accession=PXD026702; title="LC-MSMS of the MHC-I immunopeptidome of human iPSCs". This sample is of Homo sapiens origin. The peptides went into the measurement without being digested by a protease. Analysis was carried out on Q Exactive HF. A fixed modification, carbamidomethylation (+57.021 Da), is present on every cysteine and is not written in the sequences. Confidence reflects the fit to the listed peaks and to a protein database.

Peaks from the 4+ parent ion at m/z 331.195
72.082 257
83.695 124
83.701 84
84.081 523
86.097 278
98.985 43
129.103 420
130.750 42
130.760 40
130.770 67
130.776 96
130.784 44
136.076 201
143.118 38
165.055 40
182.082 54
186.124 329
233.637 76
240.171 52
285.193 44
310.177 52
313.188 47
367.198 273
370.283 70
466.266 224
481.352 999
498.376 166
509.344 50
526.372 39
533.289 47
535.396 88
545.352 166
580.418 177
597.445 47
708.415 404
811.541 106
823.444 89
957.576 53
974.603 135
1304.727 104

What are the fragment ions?
84.08 is Imm-K-17 | 86.10 is Imm-L/I | 129.10 is b2^2+ | 136.08 is Imm-Y | 182.08 is y1 | 240.17 is b2-17 | 370.28 is b3 | 533.29 is y8^2+ | 708.42 is y5 | 823.44 is y6

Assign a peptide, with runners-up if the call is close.
1) KKLEDIRTRY (prob. 99%)

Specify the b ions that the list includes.
b2 and b3.

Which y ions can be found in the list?
y1, y5, y6 and y8.

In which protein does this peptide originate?
Splicing factor 3B subunit 3 (SF3B3, Q15393), residues 1206 to 1215.

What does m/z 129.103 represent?
The ion observed at m/z 129.103 is b2^2+. It represents the first 2 residues (KK), charge 2+.